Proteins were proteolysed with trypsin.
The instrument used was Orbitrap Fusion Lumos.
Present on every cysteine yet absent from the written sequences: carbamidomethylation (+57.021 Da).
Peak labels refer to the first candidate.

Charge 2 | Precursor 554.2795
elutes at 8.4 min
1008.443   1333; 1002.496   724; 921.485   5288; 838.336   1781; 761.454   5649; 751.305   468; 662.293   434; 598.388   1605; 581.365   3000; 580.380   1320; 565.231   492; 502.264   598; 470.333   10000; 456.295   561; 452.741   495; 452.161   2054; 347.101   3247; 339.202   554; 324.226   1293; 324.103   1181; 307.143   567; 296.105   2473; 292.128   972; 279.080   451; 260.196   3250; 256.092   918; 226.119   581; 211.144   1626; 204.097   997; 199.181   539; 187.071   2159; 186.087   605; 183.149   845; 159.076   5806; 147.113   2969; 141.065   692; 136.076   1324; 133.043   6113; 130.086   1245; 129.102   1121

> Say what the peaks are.
| m/z | ion |
|---|---|
| 129.102 | y1-18 |
| 130.086 | y1-17 |
| 133.043 | C(cam) immonium |
| 136.076 | Y immonium |
| 147.113 | y1 |
| 159.076 | a2 |
| 183.149 | int. PI-28 |
| 187.071 | b2 |
| 211.144 | int. PI |
| 226.119 | int. QP |
| 260.196 | y2 |
| 292.128 | int. YQ |
| 296.105 | int. CY-28 |
| 324.103 | int. CY |
| 324.226 | int. PII |
| 339.202 | int. QPI |
| 347.101 | b3 |
| 452.161 | int. CYQ |
| 470.333 | y4 |
| 502.264 | int. YQPI |
| 581.365 | y5-17 |
| 598.388 | y5 |
| 761.454 | y6 |
| 921.485 | y7 |

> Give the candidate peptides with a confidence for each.
1. DACYQPIIK | confident

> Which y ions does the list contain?
y1, y2, y4, y5, y6 and y7.

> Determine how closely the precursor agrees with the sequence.
Computed m/z 554.2788, giving +1.3 ppm error.

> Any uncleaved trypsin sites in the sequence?
It has none.

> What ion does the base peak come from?
Assignment for m/z 470.333: y4, i.e. the last 4 residues (PIIK), charge 1+.